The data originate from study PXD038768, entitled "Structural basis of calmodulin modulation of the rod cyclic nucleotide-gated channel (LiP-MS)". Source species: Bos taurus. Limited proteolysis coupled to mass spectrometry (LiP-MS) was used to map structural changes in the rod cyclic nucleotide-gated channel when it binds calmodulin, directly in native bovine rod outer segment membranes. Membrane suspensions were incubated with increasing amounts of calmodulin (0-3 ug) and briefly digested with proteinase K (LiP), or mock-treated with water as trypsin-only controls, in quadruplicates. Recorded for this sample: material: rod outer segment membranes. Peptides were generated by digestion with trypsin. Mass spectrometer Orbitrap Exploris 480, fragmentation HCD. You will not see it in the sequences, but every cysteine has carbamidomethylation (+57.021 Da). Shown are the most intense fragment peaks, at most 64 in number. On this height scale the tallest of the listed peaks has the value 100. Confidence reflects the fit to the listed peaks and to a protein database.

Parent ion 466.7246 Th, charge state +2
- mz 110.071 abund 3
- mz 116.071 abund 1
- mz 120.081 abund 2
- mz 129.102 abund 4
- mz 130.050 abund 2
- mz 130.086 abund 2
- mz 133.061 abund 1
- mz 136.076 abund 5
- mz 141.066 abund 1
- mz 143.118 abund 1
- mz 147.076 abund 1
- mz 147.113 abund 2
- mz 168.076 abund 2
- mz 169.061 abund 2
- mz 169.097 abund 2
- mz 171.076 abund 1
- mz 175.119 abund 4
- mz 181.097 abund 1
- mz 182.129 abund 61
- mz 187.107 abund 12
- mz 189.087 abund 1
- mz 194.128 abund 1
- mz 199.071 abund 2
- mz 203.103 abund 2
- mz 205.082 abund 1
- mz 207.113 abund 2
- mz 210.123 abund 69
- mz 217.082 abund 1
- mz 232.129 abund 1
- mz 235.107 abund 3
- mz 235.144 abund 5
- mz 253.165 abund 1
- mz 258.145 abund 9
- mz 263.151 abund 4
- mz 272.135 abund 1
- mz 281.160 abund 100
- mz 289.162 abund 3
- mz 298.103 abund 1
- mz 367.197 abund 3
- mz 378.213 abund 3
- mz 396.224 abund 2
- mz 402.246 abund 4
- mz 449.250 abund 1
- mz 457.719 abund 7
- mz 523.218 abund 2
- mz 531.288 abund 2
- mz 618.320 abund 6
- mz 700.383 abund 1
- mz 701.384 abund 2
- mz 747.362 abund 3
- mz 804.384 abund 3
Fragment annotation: 175.119 (y1), 289.162 (y2), 402.246 (y3), 531.288 (y4), 618.320 (y5), 747.362 (y6), 804.384 (y7), 272.135 (y2-NH3), 168.076 (b2-H2O), 169.061 (b2-NH3), 298.103 (b3-NH3), 457.719 (precursor-H2O^2)
Peptide: QGESEINR
Estimated confidence: very likely
Alternatives: none close
PTMs: none | Formula: C36H61N13O16 | Calculated monoisotopic mass: 931.4359 Da | Intensity explained: 11% | Backbone bonds with an ion: 7 of 7 | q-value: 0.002 | From protein: Cytoskeleton associated protein 4 (CKAP4, F1ME65) | Species: Bos taurus | Observed mass: 931.435 Da | Residues the ladder does not order: none